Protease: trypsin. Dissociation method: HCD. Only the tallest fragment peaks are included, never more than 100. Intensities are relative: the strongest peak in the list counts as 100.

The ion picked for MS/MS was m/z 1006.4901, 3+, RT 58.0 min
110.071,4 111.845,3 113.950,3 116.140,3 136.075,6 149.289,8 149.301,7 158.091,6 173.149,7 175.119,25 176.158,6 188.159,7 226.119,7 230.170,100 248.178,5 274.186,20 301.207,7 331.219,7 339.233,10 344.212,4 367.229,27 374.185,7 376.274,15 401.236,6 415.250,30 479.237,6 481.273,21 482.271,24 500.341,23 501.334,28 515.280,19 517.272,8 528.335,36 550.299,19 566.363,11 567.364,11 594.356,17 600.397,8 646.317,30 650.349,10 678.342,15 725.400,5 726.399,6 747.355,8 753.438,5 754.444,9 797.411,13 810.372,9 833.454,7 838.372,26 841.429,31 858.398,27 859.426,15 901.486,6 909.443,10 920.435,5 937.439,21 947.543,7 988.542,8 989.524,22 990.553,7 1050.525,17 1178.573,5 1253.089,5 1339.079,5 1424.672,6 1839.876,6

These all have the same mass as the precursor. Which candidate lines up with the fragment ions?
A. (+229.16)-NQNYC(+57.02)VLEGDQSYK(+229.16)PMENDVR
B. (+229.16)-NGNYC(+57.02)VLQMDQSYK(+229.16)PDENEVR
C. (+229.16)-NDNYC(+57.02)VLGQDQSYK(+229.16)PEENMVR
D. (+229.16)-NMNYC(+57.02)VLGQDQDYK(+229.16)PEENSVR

The answer is (+229.16)-NGNYC(+57.02)VLQMDQSYK(+229.16)PDENEVR, option B.

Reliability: 0.99
Marked peaks:
whole tag	230.170
y5	646.317
y7	858.398
b5	838.372
y1	175.119
b6	937.439
y2	274.186
b3	515.280
b7	1050.525
b4	678.342
y11(2+)	797.411
a4	650.349
a6	909.443
a5	810.372
y4	517.272
b2	401.236
imm Y	136.075
b10	1424.672
y13	1839.876
y1-NH3	158.091
y13(2+)	920.435
b8	1178.573
b1	344.212